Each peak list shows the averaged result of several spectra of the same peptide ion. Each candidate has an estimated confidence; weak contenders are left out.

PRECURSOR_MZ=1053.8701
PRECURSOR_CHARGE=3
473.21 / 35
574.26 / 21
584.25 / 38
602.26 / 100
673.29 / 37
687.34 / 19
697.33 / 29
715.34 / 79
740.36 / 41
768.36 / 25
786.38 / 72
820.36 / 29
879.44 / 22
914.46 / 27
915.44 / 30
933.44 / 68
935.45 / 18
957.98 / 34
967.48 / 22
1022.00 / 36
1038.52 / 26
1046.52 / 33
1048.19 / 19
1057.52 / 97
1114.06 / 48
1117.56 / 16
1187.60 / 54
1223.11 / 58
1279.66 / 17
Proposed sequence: LTEEEIAFIAQSATNYINLAQVHAAENAK (prob. 0.90)
Chemical formula: C139H219N37O47 | Matched intensity: 91% | Order not shown by the fragments: L1-E4, A13-L19, Q21-V22, H23-K29
Peaks accounted for: 473.21 (b4); 574.26 (a5); 584.25 (b5-H2O); 602.26 (b5); 687.34 (a6); 697.33 (b6-H2O); 715.34 (b6); 740.36 (y7); 768.36 (b7-H2O); 786.38 (b7); 914.46 (y17++); 915.44 (b8-H2O); 933.44 (b8); 957.98 (y18++); 967.48 (y9); 1022.00 (y19++); 1038.52 (y10); 1046.52 (b9); 1048.19 (precursor-NH3+++); 1057.52 (y20++); 1114.06 (y21++); 1117.56 (b10); 1187.60 (y22++); 1223.11 (y23++); 1279.66 (y24++)

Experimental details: In terms of species, the sample is from Zea mays. Fragmentation = CID.